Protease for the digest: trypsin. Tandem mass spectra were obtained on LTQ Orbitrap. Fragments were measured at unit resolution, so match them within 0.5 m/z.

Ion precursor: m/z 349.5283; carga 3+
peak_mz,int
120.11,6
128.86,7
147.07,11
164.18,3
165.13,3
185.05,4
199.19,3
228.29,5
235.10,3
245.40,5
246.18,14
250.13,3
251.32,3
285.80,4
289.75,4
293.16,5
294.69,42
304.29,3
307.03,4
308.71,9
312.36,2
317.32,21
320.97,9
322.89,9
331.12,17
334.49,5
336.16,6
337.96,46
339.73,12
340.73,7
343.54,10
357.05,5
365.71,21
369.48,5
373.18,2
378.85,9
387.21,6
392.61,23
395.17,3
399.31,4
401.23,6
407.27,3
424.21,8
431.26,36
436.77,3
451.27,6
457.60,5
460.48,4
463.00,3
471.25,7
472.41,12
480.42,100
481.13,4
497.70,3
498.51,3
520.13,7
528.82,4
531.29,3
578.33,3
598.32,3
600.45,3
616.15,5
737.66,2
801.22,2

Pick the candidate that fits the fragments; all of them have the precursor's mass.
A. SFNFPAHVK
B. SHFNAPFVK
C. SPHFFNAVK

Answer: C
Matched b and y ions by option: 6 for A, 7 for B and 14 for C.

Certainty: very high
Fragment annotation:
ion	m/z
y1	147.07
y2	246.18
y3	317.32
y4	431.26
y5	578.33
y5++	289.75
y8++	480.42
b2	185.05
b5	616.15
b5++	308.71
b6++	365.71
b7	801.22
b7-H2O++ or b7-NH3++	392.61
parent-H2O+++	343.54
immonium F	120.11